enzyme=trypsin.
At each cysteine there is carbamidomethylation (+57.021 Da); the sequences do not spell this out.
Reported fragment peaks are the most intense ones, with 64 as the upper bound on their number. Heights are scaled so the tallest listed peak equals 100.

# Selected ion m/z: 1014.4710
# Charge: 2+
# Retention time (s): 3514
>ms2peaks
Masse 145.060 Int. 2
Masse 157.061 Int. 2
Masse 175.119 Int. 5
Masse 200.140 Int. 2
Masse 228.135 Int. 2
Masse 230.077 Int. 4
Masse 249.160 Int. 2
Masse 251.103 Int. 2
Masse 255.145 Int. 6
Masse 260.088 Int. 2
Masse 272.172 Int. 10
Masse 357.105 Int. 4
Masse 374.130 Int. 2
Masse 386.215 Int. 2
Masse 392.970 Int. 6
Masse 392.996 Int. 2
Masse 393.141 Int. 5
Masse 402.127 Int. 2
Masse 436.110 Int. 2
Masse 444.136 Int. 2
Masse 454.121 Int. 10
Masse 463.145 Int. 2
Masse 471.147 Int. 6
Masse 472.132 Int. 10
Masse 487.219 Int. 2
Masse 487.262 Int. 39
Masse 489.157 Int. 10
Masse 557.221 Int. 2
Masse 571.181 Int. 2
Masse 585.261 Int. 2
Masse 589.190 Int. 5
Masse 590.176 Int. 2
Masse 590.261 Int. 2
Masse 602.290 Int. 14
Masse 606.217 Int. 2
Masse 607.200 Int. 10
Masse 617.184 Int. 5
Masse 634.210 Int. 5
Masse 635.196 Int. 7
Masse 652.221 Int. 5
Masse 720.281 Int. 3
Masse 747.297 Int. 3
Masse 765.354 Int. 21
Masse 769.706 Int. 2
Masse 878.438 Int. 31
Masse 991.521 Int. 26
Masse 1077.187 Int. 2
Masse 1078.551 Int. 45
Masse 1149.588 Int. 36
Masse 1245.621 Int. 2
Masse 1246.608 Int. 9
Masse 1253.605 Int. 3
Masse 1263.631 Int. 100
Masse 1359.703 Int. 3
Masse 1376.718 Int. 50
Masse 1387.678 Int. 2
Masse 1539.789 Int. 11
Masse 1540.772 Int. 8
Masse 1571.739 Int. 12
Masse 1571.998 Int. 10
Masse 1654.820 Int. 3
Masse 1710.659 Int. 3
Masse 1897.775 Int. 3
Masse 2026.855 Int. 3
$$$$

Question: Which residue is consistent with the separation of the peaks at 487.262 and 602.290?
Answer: The gap amounts to 115.028; the matching residue is aspartate (D) at residue mass 115.027.

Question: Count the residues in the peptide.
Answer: 18 amino acid residues.

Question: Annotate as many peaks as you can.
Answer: 175.119 y1 | 272.172 y2 | 386.215 y3 | 487.262 y4 | 602.290 y5 | 765.354 y6 | 878.438 y7 | 991.521 y8 | 1078.551 y9 | 1149.588 y10 | 1263.631 y11 | 1376.718 y12 | 1539.789 y13 | 1654.820 y14 | 145.060 b2 | 260.088 b3 | 374.130 b4 | 489.157 b5 | 652.221 b6 | 255.145 y2-NH3 | 585.261 y5-NH3 | 1245.621 y11-H2O | 1246.608 y11-NH3 | 357.105 b4-NH3 | 471.147 b5-H2O | 472.132 b5-NH3 | 634.210 b6-H2O | 635.196 b6-NH3 | 747.297 b7-H2O | 200.140 internal IN-CO | 228.135 internal IN | 230.077 internal DN | 393.141 internal NDY | 402.127 internal GDND

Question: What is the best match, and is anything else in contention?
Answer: SGDNDYINASLLYDTNPR
Probability correct: 99%

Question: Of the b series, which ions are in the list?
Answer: b2, b3, b4, b5 and b6.